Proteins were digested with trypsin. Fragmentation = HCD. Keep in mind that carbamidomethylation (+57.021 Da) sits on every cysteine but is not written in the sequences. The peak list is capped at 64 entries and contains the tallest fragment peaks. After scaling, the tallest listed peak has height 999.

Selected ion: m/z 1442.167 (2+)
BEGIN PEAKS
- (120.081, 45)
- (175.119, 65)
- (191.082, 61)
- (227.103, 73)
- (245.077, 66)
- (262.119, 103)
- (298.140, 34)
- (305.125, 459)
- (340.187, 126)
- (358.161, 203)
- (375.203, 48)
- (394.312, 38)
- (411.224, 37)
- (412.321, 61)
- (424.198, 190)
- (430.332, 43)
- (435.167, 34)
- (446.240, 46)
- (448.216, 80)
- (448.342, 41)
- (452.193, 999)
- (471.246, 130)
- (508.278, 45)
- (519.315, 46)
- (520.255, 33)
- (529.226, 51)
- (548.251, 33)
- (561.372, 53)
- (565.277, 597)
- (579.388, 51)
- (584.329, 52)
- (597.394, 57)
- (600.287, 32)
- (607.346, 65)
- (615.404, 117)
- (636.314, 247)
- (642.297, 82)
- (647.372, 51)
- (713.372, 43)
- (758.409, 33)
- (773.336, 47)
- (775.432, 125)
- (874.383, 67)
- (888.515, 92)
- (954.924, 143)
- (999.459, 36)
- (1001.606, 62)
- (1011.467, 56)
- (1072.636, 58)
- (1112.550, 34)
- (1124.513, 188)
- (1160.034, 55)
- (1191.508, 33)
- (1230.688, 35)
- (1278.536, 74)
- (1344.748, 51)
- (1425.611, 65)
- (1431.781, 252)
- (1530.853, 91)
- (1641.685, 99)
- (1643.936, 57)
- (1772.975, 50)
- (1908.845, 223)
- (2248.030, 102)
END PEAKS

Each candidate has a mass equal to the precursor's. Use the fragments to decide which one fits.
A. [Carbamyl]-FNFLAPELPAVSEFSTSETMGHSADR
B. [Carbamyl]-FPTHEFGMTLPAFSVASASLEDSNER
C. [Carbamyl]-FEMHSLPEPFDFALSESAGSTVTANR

Candidate A: [Carbamyl]-FNFLAPELPAVSEFSTSETMGHSADR. Matched b and y ions per candidate: 20 for A, 3 for B and 2 for C.

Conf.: 99%
Ion assignments: 175.119: y1, 448.216: y4, 642.297: y6, 773.336: y7, 874.383: y8, 1191.508: y11, 1278.536: y12, 1425.611: y13, 1641.685: y15, 1908.845: y18, 954.924: y18++, 1011.467: y19++, 2248.030: y21, 1124.513: y21++, 1160.034: y22++, 191.082: b1, 305.125: b2, 452.193: b3, 565.277: b4, 636.314: b5, 435.167: b3-NH3, 548.251: b4-NH3, 424.198: a3, 227.103: PE internal, 262.119: NF internal, 298.140: APE internal, 340.187: PEL internal, 375.203: NFL internal, 411.224: LAPE internal, 446.240: NFLA internal, 508.278: PELPA internal, 607.346: PELPAV internal, 120.081: immonium F
Likely co-fragmented peptide: DELILEGNDIELVSNSAALIQQATTVK/2 at m/z 1442.76, with 245.077: b2, 358.161: b3, 471.246: b4, 519.315: y5, 584.329: b5, 647.372: y6, 713.372: b6, 775.432: y7, 888.515: y8, 999.459: b9, 1001.606: y9, 1072.636: y10, 1112.550: b10, 1344.748: y13, 1431.781: y14, 1530.853: y15, 1643.936: y16, 1772.975: y17